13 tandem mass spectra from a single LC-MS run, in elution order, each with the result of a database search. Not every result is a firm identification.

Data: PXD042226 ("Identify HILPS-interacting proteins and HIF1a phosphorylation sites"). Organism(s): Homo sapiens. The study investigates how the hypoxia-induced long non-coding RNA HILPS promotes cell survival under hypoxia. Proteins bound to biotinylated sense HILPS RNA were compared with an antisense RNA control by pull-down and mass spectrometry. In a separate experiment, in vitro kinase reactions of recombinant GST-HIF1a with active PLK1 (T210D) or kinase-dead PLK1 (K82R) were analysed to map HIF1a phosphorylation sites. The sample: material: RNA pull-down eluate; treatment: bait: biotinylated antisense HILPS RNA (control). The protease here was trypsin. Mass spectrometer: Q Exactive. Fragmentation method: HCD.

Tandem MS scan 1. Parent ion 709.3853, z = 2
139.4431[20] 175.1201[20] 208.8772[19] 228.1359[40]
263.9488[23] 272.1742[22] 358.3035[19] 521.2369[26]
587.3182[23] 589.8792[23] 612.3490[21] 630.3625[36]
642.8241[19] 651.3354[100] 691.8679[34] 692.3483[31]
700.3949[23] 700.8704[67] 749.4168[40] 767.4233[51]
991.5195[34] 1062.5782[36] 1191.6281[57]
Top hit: VQQAE(-18.01)LHTGSLPR
Posterior probability: 0.75
Alternative assignments: VQQAELHT(-18.01)GSLPR (confidence 0.05)
Measured neutral mass: 1416.756 Da
Annotation (best match): 175.1201: y1, 228.1359: b2, 272.1742: y2, 521.2369: b5-17, 612.3490: y6-18, 630.3625: y6, 651.3354: y12-17^2, 700.8704: precursor-17^2, 749.4168: y7-18, 767.4233: y7, 1062.5782: y10

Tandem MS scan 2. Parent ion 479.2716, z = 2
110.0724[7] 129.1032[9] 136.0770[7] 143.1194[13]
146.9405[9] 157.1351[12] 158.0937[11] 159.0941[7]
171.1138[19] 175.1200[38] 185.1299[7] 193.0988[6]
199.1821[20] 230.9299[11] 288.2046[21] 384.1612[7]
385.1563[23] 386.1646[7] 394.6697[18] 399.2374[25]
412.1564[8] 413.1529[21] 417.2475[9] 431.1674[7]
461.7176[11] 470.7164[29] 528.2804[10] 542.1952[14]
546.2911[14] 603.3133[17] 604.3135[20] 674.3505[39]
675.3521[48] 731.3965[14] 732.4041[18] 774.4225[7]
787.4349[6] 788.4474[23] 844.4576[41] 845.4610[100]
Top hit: IGLAE(+57.02)EIR
Posterior probability: 0.60
Measured neutral mass: 956.529 Da
Annotation: 143.1194: a2, 158.0937: y1-17, 171.1138: b2, 175.1200: y1, 288.2046: y2, 399.2374: y3-18, 417.2475: y3, 603.3133: y4, 674.3505: y5, 787.4349: y6, 844.4576: y7

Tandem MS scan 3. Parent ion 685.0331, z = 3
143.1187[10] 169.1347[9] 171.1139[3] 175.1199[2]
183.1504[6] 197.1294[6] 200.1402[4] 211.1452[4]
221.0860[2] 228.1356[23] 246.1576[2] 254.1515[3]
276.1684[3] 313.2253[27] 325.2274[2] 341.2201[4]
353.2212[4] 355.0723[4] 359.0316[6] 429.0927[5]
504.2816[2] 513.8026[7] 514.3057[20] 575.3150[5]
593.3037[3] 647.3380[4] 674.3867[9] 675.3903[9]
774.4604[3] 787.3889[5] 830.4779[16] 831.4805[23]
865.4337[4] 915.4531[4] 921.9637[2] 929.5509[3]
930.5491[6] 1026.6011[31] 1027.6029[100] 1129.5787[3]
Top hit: IPLSQE(+14.02)EITLQGHAFEAR
Posterior probability: 0.20
Alternative assignments: IPLSQEE(+14.02)ITLQGHAFEAR (confidence 0.20)
Measured neutral mass: 2052.077 Da
Annotation (best match): 175.1199: y1, 183.1504: a2, 211.1452: b2, 246.1576: y2, 593.3037: y5, 647.3380: y17^3, 787.3889: y7, 865.4337: y15^2, 915.4531: y8, 1129.5787: y10

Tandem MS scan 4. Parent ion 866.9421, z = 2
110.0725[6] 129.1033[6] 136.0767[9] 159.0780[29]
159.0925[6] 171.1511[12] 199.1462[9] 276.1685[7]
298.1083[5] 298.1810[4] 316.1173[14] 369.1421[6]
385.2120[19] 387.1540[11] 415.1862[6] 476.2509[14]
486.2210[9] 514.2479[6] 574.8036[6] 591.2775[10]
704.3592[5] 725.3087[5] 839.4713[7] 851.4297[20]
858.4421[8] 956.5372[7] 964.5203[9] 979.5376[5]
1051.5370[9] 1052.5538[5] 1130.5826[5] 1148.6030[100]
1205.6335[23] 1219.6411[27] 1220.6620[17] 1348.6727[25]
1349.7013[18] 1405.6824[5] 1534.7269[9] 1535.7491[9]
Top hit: VVE(+57.02)EAPSIFLDAETR
Posterior probability: 0.70
Measured neutral mass: 1731.870 Da
Annotation: 171.1511: a2, 199.1462: b2, 276.1685: y2, 316.1173: int E(+57.02)E, 369.1421: int E(+57.02)EA-18, 385.2120: b3, 387.1540: int E(+57.02)EA, 415.1862: int VE(+57.02)E, 476.2509: y4, 486.2210: int VE(+57.02)EA, 514.2479: b4, 574.8036: y10^2, 591.2775: y5, 704.3592: y6, 851.4297: y7, 858.4421: precursor-17^2, 964.5203: y8, 1051.5370: y9, 1130.5826: y10-18, 1148.6030: y10, 1219.6411: y11, 1348.6727: y12, 1534.7269: y13

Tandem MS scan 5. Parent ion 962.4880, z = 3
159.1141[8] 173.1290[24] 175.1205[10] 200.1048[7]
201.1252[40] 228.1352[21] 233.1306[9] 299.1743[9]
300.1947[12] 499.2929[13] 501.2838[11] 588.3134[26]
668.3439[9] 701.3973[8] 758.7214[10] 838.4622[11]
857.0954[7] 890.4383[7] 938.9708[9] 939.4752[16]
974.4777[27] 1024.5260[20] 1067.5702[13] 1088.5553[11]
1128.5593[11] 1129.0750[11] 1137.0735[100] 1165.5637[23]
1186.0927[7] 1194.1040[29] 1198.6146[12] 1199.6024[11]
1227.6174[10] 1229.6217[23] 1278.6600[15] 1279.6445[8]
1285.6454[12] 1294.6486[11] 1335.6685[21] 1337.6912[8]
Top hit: SLVQANPEVAMD(-18.01)SIIHMTQHISPTQR
Posterior probability: 0.65
Alternative assignments: SLVQANPEVAMDS(-18.01)IIHMTQHISPTQR (confidence 0.15)
Measured neutral mass: 2884.442 Da
Annotation (best match): 173.1290: a2, 175.1205: y1, 200.1048: int QA, 201.1252: b2, 228.1352: int VQ, 299.1743: int VQA, 300.1947: b3, 499.2929: b5, 501.2838: y4, 588.3134: y5, 668.3439: y11^2, 701.3973: y6, 838.4622: y7, 938.9708: y16^2, 939.4752: y16^2+i, 974.4777: y17^2, 1067.5702: y9, 1088.5553: y19^2, 1128.5593: y20-17^2, 1137.0735: y20^2, 1194.1040: y21^2, 1198.6146: y10, 1229.6217: y22^2, 1335.6685: y11

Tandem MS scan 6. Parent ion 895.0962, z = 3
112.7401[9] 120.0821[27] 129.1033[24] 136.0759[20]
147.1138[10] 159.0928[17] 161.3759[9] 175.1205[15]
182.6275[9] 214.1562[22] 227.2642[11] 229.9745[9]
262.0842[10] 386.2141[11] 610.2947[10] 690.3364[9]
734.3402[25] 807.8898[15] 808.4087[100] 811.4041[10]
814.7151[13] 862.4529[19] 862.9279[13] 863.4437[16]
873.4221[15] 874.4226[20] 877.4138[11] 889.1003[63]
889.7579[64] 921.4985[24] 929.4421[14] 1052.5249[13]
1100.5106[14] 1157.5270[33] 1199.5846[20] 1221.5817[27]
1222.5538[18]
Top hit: QLKDNTC(+57.02)VVEFQFMLPTSHPNR and a sodium ion in place of a proton (+21.982 Da), position not fixed by the fragments
Posterior probability: 0.40
Measured neutral mass: 2682.267 Da
Annotation: 120.0821: F immonium, 175.1205: y1, 214.1562: a2, 262.0842: int TC(+57.02), 386.2141: y3, 610.2947: y5, 734.3402: b12-17^2, 808.4087: y7, 814.7151: y20^3, 862.9279: y14^2, 889.1003: precursor-18^3, 921.4985: y8, 929.4421: b15-18^2, 1052.5249: y9, 1157.5270: y19^2, 1199.5846: y10, 1221.5817: y20^2

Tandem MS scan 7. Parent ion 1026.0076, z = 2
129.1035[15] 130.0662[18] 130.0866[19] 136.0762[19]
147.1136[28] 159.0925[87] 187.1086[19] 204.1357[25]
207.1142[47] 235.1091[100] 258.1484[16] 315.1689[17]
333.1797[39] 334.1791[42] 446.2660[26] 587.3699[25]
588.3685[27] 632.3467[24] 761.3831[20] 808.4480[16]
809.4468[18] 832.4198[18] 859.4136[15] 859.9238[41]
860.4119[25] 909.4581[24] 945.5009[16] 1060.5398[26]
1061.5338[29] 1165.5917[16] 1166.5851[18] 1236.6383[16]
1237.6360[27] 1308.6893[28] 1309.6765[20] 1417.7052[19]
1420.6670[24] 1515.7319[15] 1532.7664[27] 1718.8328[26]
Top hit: AYVWDNNKDLAEWLE(+57.02)K
Posterior probability: 0.70
Measured neutral mass: 2050.001 Da
Annotation: 129.1035: y1-18, 130.0866: y1-17, 136.0762: Y immonium, 147.1136: y1, 159.0925: W immonium, 207.1142: a2, 235.1091: b2, 315.1689: y2-18, 333.1797: y2, 334.1791: b3, 446.2660: y3, 632.3467: y4, 761.3831: y5, 832.4198: y6, 859.4136: y13^2, 859.9238: b14^2, 945.5009: y7, 1060.5398: y8, 1061.5338: y8+i, 1718.8328: b14

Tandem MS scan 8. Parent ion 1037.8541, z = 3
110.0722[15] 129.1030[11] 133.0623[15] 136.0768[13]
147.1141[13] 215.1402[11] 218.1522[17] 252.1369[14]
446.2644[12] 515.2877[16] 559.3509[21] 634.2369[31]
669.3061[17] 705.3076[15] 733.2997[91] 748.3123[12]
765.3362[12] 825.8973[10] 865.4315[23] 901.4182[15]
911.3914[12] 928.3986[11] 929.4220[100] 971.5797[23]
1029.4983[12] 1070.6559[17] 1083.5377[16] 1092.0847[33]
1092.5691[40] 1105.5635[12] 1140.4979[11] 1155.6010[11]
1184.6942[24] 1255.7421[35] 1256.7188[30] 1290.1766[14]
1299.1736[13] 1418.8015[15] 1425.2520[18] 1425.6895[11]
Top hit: M(+15.99)ADHYVPVPGGPNNNNYANVE(+57.02)LILDIAK
Posterior probability: 0.30
Alternative assignments: MADH(+15.99)YVPVPGGPNNNNYANVE(+57.02)LILDIAK (confidence 0.10)
Measured neutral mass: 3110.540 Da
Annotation (best match): 110.0722: H immonium, 129.1030: y1-18, 136.0768: Y immonium, 147.1141: y1, 218.1522: y2, 446.2644: y4, 559.3509: y5, 634.2369: b5, 669.3061: b6-64, 705.3076: a6, 733.2997: b6, 865.4315: b8-64, 929.4220: b8, 971.5797: y8, 1070.6559: y9, 1083.5377: y20-17^2, 1092.0847: y20^2, 1184.6942: y10, 1255.7421: y11, 1418.8015: y12

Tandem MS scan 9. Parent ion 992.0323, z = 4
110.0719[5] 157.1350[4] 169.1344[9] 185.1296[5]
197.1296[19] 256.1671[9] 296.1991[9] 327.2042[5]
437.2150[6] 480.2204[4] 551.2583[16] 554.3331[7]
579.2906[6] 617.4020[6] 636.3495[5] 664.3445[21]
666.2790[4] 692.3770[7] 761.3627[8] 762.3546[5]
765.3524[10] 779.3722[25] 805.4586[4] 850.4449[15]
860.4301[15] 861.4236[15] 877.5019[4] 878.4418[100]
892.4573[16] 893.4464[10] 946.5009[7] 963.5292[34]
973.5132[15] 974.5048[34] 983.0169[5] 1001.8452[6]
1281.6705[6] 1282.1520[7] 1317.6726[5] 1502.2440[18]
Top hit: AIAIAAGVPVVPGTDAPITSLHE(+14.02)AHEFSNTYGFPIIFK
Posterior probability: 0.20
Alternative assignments: AIAIAAGVPVVPGTDAPITSLHEAHE(+14.02)FSNTYGFPIIFK (confidence 0.10)
Measured neutral mass: 3964.100 Da
Annotation (best match): 110.0719: H immonium, 157.1350: a2, 185.1296: b2, 256.1671: b3, 296.1991: int VPV, 327.2042: int AIAA, 617.4020: y5, 850.4449: y14^2, 878.4418: y23^3, 1001.8452: y27^3, 1281.6705: y22^2, 1502.2440: y27^2

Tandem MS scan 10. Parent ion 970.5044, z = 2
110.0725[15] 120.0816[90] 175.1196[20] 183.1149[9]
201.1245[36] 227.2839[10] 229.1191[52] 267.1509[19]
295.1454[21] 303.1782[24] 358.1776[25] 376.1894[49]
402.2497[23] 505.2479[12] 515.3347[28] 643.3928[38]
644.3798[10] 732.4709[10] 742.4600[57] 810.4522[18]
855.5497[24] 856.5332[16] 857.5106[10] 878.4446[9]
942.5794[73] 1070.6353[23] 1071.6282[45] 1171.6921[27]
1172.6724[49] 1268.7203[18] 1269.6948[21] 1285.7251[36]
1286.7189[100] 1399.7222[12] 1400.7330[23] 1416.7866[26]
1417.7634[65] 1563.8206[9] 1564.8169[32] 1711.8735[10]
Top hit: EVFFMNTQ(+0.98)SIVQLVQR
Posterior probability: 0.90
Alternative assignments: EVFFMN(+0.98)TQSIVQLVQR (confidence 0.05)
Error: +3.6 ppm
Measured neutral mass: 1938.994 Da
Order not shown by the fragments: E1-V2
Annotation (best match): 120.0816: F immonium, 175.1196: y1, 201.1245: a2, 229.1191: b2, 267.1509: int FF-28, 295.1454: int FF, 303.1782: y2, 358.1776: b3-18, 376.1894: b3, 402.2497: y3, 505.2479: b4-18, 515.3347: y4, 643.3928: y5, 742.4600: y6, 855.5497: y7, 942.5794: y8, 1071.6282: y9, 1172.6724: y10, 1268.7203: y11-18, 1269.6948: y11-17, 1286.7189: y11, 1399.7222: y12-18, 1400.7330: y12-17, 1417.7634: y12, 1564.8169: y13, 1711.8735: y14

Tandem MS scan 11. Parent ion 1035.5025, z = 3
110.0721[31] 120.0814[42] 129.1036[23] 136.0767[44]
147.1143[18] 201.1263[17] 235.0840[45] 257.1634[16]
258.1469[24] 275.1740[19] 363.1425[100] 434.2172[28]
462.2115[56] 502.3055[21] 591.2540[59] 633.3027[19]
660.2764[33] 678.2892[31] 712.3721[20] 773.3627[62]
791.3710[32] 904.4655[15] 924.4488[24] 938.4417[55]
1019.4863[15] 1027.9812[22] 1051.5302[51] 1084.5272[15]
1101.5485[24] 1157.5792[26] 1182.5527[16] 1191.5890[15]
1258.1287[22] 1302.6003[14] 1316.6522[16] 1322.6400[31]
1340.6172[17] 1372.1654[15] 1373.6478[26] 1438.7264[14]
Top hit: HN(-17.03)QVESIFLSAIDMYGHQFC(+57.02)IENLQK
Posterior probability: 0.70
Measured neutral mass: 3103.486 Da
Annotation: 110.0721: H immonium, 120.0814: F immonium, 129.1036: y1-18, 136.0767: Y immonium, 147.1143: y1, 201.1263: int SI, 235.0840: b2, 257.1634: y2-18, 258.1469: y2-17, 275.1740: y2, 363.1425: b3, 434.2172: a4, 462.2115: b4, 502.3055: y4, 591.2540: b5, 660.2764: b6-18, 678.2892: b6, 773.3627: b7-18, 791.3710: b7, 904.4655: y7, 938.4417: b8, 1051.5302: b9, 1157.5792: y19^2, 1191.5890: b11-18, 1316.6522: y10

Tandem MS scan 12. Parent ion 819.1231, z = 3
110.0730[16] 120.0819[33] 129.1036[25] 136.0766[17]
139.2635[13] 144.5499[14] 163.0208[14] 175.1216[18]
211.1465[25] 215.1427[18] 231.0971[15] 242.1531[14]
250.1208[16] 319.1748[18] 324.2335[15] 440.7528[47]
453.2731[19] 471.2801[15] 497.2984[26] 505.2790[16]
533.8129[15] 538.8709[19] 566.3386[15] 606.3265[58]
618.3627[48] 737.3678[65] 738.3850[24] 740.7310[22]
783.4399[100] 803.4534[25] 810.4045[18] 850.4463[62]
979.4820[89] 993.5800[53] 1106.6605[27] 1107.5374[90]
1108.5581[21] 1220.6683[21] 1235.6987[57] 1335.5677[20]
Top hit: unidentified
Measured neutral mass: 2454.347 Da

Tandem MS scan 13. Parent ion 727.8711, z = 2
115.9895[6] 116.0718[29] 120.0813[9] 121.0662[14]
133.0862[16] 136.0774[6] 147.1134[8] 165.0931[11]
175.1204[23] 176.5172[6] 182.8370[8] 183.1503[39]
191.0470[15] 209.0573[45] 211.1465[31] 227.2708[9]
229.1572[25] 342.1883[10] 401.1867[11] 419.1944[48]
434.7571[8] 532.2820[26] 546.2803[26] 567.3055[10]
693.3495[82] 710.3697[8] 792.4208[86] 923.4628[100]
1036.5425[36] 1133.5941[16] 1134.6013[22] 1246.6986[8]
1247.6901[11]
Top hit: EGLPLMVFANWR + a sodium ion in place of a proton (+21.982 Da) (site open)
Posterior probability: 0.90
Measured neutral mass: 1453.728 Da
Annotation: 120.0813: F immonium, 175.1204: y1, 183.1503: int LP-28, 191.0470: b2-18, 209.0573: b2, 211.1465: int LP, 342.1883: int PLM, 401.1867: b4-18, 419.1944: b4, 532.2820: b5, 546.2803: y4, 567.3055: y9^2, 693.3495: y5, 792.4208: y6, 923.4628: y7, 1036.5425: y8, 1133.5941: y9, 1134.6013: y9+i, 1246.6986: y10